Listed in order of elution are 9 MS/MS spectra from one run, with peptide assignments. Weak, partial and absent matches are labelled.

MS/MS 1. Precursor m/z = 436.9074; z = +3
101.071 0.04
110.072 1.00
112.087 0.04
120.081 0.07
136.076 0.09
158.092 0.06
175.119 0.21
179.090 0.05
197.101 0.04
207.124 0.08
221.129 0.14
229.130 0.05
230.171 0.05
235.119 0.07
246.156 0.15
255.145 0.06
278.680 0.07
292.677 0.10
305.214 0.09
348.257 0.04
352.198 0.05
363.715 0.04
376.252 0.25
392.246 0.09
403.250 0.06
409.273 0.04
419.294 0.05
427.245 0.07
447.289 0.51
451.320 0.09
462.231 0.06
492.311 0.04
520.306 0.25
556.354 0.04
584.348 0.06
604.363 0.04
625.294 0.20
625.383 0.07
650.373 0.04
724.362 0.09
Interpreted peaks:
  110.072 imm H
  112.087 imm R-17
  136.076 imm Y
  158.092 y1-17
  175.119 y1
  229.130 y2-17
  246.156 y2
  292.677 b3^2
  305.214 tag ion
  348.257 a1
  376.252 b1
  419.294 a2
  447.289 b2
  462.231 y4
  556.354 a3
  584.348 b3
  625.294 y5
  724.362 y6
Top hit: [TMTpro]-AAHVYSEAR picked at isotope +1
How sure: high, 99%
Could also be: none close
PTMs: a TMTpro tag on the N-terminus

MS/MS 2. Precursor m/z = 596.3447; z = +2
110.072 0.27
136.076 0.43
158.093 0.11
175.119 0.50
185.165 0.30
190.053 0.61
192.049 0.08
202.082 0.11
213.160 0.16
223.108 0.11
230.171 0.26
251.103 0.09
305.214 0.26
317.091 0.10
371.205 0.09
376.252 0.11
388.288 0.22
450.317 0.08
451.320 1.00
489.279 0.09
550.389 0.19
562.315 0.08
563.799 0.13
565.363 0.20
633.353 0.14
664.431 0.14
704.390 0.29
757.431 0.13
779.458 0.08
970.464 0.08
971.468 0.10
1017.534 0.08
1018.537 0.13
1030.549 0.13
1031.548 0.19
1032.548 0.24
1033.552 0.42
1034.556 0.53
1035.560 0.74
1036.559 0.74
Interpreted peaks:
  158.093 y1-17
  175.119 y1
  305.214 tag ion
  371.205 y3-17
  562.315 b2
  633.353 b3
  704.390 b4
  757.431 y7
Top hit: [TMTpro]-EQAAVNVR picked at isotope +1
How sure: fairly high, 85%
Could also be: anything else (very low, 15%)
PTMs: a TMTpro tag on the N-terminus

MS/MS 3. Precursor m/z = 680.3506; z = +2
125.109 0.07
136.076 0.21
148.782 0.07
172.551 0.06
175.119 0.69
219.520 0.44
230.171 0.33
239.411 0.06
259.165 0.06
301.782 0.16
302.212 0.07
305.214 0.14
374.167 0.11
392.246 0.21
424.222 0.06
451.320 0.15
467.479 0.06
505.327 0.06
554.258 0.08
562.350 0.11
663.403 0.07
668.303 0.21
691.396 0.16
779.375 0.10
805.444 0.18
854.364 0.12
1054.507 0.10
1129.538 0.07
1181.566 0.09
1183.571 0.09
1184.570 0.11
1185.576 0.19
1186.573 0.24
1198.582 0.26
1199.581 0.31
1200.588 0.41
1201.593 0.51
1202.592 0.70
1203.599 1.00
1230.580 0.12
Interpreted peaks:
  136.076 imm Y
  175.119 y1
  305.214 tag ion
  374.167 y3-17
  392.246 b1
  505.327 b2
  554.258 y4
  562.350 b3
  663.403 a4
  668.303 y5
  691.396 b4
  805.444 b5
  854.364 y7
  1184.570 b8
  1185.576 b8 13C
  1186.573 b8 13C2
Top hit: [TMTpro]-SLGENYSER picked at isotope +1
How sure: high, 99%
Could also be: none close
PTMs: a TMTpro tag on the N-terminus

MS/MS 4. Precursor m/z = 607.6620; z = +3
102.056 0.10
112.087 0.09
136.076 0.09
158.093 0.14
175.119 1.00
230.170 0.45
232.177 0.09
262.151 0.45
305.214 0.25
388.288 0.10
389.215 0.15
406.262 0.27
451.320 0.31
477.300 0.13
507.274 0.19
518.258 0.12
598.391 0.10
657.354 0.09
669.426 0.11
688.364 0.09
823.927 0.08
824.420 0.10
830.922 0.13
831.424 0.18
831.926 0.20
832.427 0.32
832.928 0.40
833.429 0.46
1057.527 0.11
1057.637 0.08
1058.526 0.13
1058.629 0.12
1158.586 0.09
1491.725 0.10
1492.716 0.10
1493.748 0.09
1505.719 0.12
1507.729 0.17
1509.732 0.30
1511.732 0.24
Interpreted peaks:
  102.056 imm E
  112.087 imm R-17
  158.093 y1-17
  175.119 y1
  305.214 tag ion
  389.215 y3
  507.274 b2
  518.258 y4
  657.354 y8^2
Top hit: [TMTpro]-SDFK[TMTpro]SEEVDR picked at isotope +1
How sure: medium, 80%
Could also be: anything else (very low, 20%)

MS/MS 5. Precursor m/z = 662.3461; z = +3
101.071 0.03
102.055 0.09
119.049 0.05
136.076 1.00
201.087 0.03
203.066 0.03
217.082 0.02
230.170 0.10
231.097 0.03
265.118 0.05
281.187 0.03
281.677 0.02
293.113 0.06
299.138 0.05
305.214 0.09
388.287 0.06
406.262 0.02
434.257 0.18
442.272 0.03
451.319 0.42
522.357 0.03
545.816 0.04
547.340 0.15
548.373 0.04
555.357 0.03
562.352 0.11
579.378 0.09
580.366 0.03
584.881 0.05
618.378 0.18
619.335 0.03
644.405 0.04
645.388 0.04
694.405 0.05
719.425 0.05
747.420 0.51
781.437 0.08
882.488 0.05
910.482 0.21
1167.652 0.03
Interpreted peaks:
  101.071 imm Q
  102.055 imm E
  136.076 imm Y
  201.087 int AE
  203.066 int SD
  217.082 int ES
  265.118 int EY-28
  281.677 y2-17^2
  293.113 int EY
  305.214 tag ion
  406.262 a1
  434.257 b1
  451.319 y1
  547.340 b2
  562.352 y2-17
  579.378 y2
  618.378 b3
  694.405 y3
  719.425 a4
  747.420 b4
  781.437 y4
  882.488 a5
  910.482 b5
Top hit: [TMTpro]-EIAEYYESDQK[TMTpro] picked at isotope +2
How sure: high, 99%
Could also be: none close
PTMs: a TMTpro tag on the N-terminus and a TMTpro tag on K11

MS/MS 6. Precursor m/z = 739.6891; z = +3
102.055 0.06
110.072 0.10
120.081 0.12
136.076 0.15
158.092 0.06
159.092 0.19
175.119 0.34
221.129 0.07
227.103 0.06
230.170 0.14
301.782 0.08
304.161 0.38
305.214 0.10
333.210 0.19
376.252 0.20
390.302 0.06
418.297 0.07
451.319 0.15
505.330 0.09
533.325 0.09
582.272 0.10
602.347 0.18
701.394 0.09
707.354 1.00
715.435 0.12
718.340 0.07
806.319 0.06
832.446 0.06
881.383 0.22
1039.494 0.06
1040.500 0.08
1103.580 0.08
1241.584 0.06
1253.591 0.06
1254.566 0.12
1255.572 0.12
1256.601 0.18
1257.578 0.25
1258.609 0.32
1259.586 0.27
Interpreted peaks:
  102.055 imm E
  110.072 imm H
  158.092 y1-17
  159.092 imm W
  175.119 y1
  304.161 y2
  305.214 tag ion
  376.252 b1
  602.347 b3
  715.435 b4
  718.340 y6
  1039.494 y9
  1040.500 y9 13C
Top hit: [TMTpro]-APELWDC[Carbamidomethyl]PSHADIDER picked at isotope +2
How sure: fairly high, 90%
Could also be: none close
PTMs: a TMTpro tag on the N-terminus and carbamidomethylation on C7

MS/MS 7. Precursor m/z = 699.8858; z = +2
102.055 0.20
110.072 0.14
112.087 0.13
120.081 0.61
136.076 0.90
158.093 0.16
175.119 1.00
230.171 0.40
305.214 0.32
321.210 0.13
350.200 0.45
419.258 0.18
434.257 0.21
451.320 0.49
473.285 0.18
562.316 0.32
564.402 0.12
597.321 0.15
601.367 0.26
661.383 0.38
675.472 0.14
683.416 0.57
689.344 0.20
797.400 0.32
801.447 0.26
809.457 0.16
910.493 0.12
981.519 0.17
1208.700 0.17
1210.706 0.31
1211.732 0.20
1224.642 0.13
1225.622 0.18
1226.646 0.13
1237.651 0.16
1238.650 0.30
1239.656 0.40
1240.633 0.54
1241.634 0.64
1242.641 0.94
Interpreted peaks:
  102.055 imm E
  112.087 imm R-17
  136.076 imm Y
  158.093 y1-17
  175.119 y1
  305.214 tag ion
  597.321 b2
  601.367 y5
  797.400 b4
  801.447 y7
  910.493 b5
  981.519 b6
Top hit: [TMTpro]-YEAELALER picked at isotope +1
How sure: high, 99%
Could also be: none close
PTMs: a TMTpro tag on the N-terminus

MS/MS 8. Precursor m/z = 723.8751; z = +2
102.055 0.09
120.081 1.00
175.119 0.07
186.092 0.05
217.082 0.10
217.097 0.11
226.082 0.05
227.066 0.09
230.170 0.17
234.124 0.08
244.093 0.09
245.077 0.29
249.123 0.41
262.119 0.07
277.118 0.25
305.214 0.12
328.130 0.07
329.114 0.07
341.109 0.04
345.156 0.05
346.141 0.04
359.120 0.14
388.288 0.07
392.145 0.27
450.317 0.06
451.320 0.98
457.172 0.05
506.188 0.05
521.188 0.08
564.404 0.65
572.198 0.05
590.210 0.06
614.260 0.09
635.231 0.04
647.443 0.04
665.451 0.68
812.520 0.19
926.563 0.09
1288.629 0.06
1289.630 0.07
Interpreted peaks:
  102.055 imm E
  120.081 imm F
  217.082 int ED-28
  226.082 int EN-18
  227.066 int ED-18
  234.124 int NF-28
  244.093 int EN
  245.077 int ED
  249.123 a2
  262.119 int NF
  277.118 b2
  305.214 tag ion
  341.109 int DEN-18
  359.120 int DEN
  392.145 b3
  451.320 y1
  506.188 int DENF
  521.188 b4
  564.404 y2
  635.231 b5
  647.443 y3-18
  665.451 y3
  812.520 y4
  926.563 y5
Top hit: FEDENFTLK[TMTpro]
How sure: high, 99%
Could also be: none close
PTMs: a TMTpro tag on K9; Precursor mass error: -0.5 ppm

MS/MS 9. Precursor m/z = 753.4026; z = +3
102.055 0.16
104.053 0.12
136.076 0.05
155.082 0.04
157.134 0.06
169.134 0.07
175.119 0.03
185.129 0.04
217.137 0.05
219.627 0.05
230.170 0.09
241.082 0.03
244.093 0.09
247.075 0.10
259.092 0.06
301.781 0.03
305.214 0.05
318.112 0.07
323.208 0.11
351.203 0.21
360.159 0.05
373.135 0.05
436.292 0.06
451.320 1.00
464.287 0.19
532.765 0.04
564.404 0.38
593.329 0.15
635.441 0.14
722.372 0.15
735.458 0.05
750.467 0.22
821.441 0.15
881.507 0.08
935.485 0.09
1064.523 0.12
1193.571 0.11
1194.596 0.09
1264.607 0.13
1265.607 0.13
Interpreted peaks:
  102.055 imm E
  104.053 imm M
  155.082 b2
  157.134 int AL-28
  185.129 int AL
  241.082 int EE-18
  244.093 int NE
  247.075 int MD
  259.092 int EE
  305.214 tag ion
  318.112 int MDA
  323.208 a4
  351.203 b4
  360.159 int LMD
  373.135 int NEE
  436.292 a5
  451.320 y1
  464.287 b5
  564.404 y2
  593.329 b6
  635.441 y3
  722.372 b7
  750.467 y4
  821.441 b8
  881.507 y5
  935.485 b9
  1064.523 b10
  1193.571 b11
  1264.607 b12
  1265.607 b12 13C
Top hit: PGPVIEEVNEEALMDAIK[TMTpro]
How sure: high, 99%
Could also be: none close
PTMs: a TMTpro tag on K18; Precursor mass error: +1.0 ppm

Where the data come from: This sample is of Arabidopsis thaliana origin. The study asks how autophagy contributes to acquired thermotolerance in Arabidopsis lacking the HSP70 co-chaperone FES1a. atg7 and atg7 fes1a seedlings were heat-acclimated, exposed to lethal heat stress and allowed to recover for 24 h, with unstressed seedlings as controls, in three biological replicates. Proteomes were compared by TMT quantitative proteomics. Sample conditions: material: seedlings; medium: MS solid medium. Digestion protease: trypsin. The mass spectrometer used was Q Exactive HF, with HCD as the fragmentation method.